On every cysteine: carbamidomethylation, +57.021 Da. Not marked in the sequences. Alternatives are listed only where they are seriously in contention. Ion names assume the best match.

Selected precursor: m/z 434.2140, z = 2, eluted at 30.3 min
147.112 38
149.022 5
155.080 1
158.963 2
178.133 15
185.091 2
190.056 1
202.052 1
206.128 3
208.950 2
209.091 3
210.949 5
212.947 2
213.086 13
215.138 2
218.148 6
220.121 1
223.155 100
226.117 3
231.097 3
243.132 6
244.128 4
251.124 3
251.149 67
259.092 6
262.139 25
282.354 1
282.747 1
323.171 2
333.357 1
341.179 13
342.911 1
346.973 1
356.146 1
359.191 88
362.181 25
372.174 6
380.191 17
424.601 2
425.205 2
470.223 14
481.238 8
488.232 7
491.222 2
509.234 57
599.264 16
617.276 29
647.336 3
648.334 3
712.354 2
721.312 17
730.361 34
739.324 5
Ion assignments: 147.112 = y(1); 185.091 = int(PD-CO); 213.086 = int(PD); 215.138 = int(IE-CO); 223.155 = a(2); 231.097 = int(EE-CO); 243.132 = int(IE); 244.128 = y(2)-H2O; 251.149 = b(2); 259.092 = int(EE); 262.139 = y(2); 341.179 = y(3)-H2O; 356.146 = int(EEP); 359.191 = y(3); 362.181 = b(3)-H2O; 372.174 = int(IEE); 380.191 = b(3); 425.205 = precursor-H2O²⁺; 470.223 = y(4)-H2O; 481.238 = a(4); 488.232 = y(4); 491.222 = b(4)-H2O; 509.234 = b(4); 599.264 = y(5)-H2O; 617.276 = y(5); 712.354 = y(6)-H2O; 721.312 = b(6); 730.361 = y(6)
Candidates, best first:
* HIEEPDK (confidence 99%)
Chemical formula: C37H58N10O14; Precursor error: +0.1 ppm; Backbone bonds with an ion: 6 of 6; Protein match: Flagellar motor stator protein MotA (B9G79_03130, A0A1Z3N593); Observed mass: 866.413 Da

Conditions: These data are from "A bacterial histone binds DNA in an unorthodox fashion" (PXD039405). The sample: organism: Bdellovibrio bacteriovorus; material: cells; extract: whole cell extract; method: Q Exactive, HCD, 120 min gradient. Digestion enzyme: trypsin. Ion dissociation was performed by HCD.